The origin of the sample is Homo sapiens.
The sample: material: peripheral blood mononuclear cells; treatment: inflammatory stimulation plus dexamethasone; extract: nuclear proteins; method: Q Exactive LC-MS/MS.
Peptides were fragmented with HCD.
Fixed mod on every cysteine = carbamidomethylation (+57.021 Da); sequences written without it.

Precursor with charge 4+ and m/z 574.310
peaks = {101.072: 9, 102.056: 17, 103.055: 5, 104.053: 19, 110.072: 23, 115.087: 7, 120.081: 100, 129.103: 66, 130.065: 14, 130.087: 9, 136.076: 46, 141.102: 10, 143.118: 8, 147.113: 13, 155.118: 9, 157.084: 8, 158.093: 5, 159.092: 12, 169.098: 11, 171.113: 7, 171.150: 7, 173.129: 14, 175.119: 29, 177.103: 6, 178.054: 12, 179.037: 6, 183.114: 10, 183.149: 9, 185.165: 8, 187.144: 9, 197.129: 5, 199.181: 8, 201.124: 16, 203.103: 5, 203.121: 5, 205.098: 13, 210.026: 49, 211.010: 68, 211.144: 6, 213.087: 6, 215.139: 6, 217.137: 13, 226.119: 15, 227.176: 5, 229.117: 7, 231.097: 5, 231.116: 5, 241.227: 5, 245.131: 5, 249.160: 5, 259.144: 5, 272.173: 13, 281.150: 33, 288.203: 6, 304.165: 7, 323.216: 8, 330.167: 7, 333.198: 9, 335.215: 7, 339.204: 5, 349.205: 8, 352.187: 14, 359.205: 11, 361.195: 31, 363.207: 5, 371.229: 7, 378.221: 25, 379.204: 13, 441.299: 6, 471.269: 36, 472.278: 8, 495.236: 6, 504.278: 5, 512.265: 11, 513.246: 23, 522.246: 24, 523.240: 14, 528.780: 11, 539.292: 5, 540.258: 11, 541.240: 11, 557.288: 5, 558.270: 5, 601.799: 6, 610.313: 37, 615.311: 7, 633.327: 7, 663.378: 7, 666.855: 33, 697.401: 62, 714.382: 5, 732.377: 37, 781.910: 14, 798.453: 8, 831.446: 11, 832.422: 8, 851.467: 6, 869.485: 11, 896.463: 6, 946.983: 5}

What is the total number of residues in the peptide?
Peptide length = 20 residues.

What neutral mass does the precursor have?
Using (m/z − 1.00728) × 4, the mass is 2293.211 Da.

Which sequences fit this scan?
FGVVTEVVMIYDAEKQRPRG - high

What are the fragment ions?
F immonium: 120.08
Y immonium: 136.08
y12++: 732.38
y10++: 610.31
y8++: 471.27
y11++: 666.86
M immonium: 104.05
E immonium: 102.06
y13++: 781.91
b2+: 205.10
y9++: 528.78
Q immonium: 101.07
b15-H2O++: 832.42
b6+: 633.33
y6++: 371.23
b6-H2O+: 615.31
b3+: 304.17
internal VTE: 330.17
a2+: 177.10
b16-H2O++: 896.46
y10-NH3++: 601.80
b5+: 504.28
b7-H2O+: 714.38

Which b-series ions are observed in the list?
b2, b3, b5 and b6.

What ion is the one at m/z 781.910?
The m/z 781.910 peak is y13++, meaning the last 13 residues (VMIYDAEKQRPRG), charge 2+.

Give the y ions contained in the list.
y6, y8, y9, y10, y11, y12 and y13.